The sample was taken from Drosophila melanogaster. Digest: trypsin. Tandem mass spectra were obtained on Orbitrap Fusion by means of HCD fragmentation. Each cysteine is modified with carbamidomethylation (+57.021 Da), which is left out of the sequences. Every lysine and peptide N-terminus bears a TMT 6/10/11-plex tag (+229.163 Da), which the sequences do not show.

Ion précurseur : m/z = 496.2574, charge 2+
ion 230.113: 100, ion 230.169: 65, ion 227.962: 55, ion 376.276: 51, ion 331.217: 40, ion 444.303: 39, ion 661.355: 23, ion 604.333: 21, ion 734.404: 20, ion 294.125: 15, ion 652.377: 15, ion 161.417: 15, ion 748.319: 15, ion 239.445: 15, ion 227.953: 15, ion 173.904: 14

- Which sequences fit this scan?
  TLCGTPN - high, 98%

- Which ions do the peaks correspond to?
  230.113 -> y2, 230.169 -> whole tag, 331.217 -> b1, 444.303 -> b2, 604.333 -> b3, 661.355 -> b4

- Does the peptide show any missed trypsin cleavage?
  No, none.

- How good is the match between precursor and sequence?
  Against the calculated m/z of 496.2576, the error is -0.5 ppm.